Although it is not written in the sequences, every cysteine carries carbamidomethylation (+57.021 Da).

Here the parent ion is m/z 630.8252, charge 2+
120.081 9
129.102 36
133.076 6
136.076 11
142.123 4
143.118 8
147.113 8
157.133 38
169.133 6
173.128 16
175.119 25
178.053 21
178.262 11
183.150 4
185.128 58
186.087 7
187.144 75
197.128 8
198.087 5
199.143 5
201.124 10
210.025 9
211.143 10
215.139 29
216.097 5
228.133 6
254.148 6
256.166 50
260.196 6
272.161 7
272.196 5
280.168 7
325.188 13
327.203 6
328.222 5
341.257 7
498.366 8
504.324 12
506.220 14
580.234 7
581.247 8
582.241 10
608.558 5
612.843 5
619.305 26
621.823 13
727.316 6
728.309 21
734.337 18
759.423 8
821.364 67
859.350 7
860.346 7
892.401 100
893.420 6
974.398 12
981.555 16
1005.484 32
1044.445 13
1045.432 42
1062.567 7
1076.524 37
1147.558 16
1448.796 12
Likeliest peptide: LAALASDISEDR
ID confidence: 99%
Not ruled out: none
PTMs: none; From protein: Nuclear pore complex protein Nup133 (Nup133, Q8R0G9); Taxon: Mus musculus; Neutral mass: 1259.636 Da; Order taken from the database: S9-D11
Assigned peaks:
157.133	a2
173.128	IS-28 internal
175.119	y1
185.128	b2
201.124	IS internal
254.148	LAS-18 internal
256.166	b3
272.161	LAS internal
327.203	AALA internal
506.220	y4
619.305	y5
621.823	p-18^2
734.337	y6
821.364	y7
892.401	y8
1005.484	y9
1076.524	y10
1147.558	y11

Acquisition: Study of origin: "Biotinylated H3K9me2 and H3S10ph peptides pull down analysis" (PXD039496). The biological material was derived from Mus musculus. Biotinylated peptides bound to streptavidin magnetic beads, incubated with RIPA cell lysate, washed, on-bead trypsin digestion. Recorded for this sample: strain: EGFP-SSC cell line; material: spermatogonial stem cell lysate; treatment: H3S10ph peptide bait; time: 48 h differentiation co-culture; extract: biotin-streptavidin peptide pull-down, on-bead digest. Peptides were produced with trypsin as the protease. The experiment used Orbitrap Fusion Lumos as its mass spectrometer. Fragment peaks have been charge-reduced to 1+ wherever their charge could be determined.